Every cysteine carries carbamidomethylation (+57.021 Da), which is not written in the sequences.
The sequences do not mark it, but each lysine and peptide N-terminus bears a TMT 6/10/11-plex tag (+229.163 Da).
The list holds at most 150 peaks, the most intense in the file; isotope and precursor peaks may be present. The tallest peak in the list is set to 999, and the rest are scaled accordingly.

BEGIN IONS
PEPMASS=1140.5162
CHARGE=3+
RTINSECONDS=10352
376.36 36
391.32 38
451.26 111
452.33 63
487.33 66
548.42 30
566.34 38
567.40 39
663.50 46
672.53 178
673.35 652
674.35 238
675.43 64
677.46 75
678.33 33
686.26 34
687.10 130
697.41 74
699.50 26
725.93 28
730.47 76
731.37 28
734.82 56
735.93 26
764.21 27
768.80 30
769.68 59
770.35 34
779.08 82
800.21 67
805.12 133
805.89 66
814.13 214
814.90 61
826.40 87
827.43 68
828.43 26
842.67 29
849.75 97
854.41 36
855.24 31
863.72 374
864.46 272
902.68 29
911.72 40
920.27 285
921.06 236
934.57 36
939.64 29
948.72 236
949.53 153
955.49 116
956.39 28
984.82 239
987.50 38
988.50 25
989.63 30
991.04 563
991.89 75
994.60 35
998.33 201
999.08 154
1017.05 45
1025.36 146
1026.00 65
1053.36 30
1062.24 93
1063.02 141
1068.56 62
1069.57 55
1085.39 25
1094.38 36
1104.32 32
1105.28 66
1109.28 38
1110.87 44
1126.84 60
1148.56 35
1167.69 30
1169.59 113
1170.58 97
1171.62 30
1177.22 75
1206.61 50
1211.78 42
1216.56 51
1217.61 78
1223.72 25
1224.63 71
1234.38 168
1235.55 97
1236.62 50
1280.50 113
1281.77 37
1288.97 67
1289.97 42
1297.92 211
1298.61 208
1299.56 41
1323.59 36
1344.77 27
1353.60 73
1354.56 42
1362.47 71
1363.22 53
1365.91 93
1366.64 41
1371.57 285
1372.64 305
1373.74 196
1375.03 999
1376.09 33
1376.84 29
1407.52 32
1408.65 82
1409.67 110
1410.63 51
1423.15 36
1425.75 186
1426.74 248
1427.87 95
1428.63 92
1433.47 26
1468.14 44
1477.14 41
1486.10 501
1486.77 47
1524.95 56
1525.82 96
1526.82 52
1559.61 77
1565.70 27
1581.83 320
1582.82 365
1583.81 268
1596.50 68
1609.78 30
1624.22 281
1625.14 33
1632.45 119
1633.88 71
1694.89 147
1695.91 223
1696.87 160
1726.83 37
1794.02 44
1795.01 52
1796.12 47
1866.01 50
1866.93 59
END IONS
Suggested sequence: PCADGPCCSHPSAVLGVQQTLEEMDFER
Probability correct: 99%
Intensity explained: 36% | Organism: Homo sapiens | Precursor neutral mass: 3418.527 Da | Order taken from the database: P1-C2, A3-D4, P6-C7, C8-S9, P11-A13, F26-R28
What each peak is: 451.26 = y3+, 487.33 = b2+, 566.34 = y4+, 673.35 = b4+, 674.35 = b4+ isotope, 697.41 = y5+, 730.47 = b5+, 731.37 = b5+ isotope, 814.13 = b13++, 826.40 = y6+, 863.72 = b14++, 920.27 = b15++, 948.72 = b16++, 955.49 = y7+, 956.39 = y7+ isotope, 987.50 = b7+, 988.50 = b7+ isotope, 998.33 = b17++, 1025.36 = y18++, 1062.24 = b18++, 1068.56 = y8+, 1169.59 = y9+, 1170.58 = y9+ isotope, 1234.38 = b9+, 1235.55 = b9+ isotope, 1297.92 = b22++, 1371.57 = b10+, 1372.64 = b10+ isotope, 1408.65 = y11-NH3+, 1425.75 = y11+, 1581.83 = y13+, 1582.82 = y13+ isotope, 1694.89 = y14+, 1794.02 = y15+, 1795.01 = y15+ isotope

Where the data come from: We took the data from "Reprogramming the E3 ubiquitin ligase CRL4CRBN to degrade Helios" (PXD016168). Species of origin: Homo sapiens. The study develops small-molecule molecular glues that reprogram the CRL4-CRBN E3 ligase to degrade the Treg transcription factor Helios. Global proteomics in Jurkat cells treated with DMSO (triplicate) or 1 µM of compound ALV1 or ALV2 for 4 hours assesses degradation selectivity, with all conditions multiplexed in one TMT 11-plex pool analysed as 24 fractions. The sample: run type: fraction series; strain: Jurkat; material: cells; health: T-cell acute lymphoblastic leukemia cell line; time: 4 hours; tmt channels: vehicle (DMSO) x3, ALV1 1 µM, ALV2 1 µM; fraction: 19. Digested with trypsin. Which instrument and fragmentation? Orbitrap Fusion Lumos and CID. MS2 resolution: low (0.5 m/z tolerance).